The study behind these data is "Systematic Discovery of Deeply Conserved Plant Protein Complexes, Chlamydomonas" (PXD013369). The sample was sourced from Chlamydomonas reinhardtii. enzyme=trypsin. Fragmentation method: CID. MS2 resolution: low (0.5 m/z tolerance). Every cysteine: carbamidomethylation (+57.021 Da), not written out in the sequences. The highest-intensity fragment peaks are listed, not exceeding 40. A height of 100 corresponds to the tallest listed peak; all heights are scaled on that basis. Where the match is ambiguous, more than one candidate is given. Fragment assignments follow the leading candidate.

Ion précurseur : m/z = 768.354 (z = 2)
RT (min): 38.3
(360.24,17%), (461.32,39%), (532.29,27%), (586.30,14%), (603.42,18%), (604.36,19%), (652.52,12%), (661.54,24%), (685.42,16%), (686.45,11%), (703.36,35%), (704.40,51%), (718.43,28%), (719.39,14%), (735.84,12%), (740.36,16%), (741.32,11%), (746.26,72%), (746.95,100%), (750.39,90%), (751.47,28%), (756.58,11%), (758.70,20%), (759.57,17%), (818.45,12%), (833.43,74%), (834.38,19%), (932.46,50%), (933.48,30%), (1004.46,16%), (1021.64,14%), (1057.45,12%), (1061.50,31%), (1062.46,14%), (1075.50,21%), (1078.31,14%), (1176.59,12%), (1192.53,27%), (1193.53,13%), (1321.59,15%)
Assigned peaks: y3 360.24 | y4 461.32 | y5 532.29 | y6 603.42 | y7 718.43 | y8 833.43 | y9 932.46 | y10 1061.50 | y11 1192.53 | y12 1321.59 | y12 2+ 661.54 | b5 604.36 | b6 703.36 | b7 818.45 | b9 1004.46 | b10 1075.50 | b11 1176.59 | b6-H2O 685.42 | b10-H2O 1057.45 | b5-H2O or y6-NH3 586.30 | y7 13C 719.39 | y8 13C 834.38 | y10 13C 1062.46 | y11 13C 1193.53
Interpretation: TLEMEVDDAATGQR
Posterior probability: 0.99
Formula: C61H102N18O26S; Calculated mass: 1534.6933 Da; Bond coverage: 10 of 13; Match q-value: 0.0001